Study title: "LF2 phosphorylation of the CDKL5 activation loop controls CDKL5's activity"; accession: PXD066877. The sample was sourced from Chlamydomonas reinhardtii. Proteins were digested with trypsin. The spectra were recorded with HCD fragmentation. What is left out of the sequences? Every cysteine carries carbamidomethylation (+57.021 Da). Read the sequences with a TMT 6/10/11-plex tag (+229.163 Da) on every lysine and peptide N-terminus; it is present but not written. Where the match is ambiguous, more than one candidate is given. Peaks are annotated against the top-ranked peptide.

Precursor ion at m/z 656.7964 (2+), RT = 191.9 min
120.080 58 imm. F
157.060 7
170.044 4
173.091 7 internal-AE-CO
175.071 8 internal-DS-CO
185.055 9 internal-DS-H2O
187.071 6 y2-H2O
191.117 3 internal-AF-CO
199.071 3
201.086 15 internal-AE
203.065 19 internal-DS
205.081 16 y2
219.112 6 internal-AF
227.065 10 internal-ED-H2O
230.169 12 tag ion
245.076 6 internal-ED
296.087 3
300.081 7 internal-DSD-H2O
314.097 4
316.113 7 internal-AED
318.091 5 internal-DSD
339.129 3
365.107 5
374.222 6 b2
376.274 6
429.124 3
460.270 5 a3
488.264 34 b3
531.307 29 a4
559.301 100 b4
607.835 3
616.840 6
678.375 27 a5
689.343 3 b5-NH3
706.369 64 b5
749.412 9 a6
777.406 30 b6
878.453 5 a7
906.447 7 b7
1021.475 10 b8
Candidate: GSNAFAEDSDA
Assignment confidence: 0.99
Not ruled out: none
Modifications: only the fixed ones | Formula: C51[13C]4H82N13[15N]O23 | Monoisotopic mass: 1311.5782 Da | Explained intensity: 92% | Cleavages seen: 8 of 10 | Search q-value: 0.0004 | Neutral mass: 1311.578 Da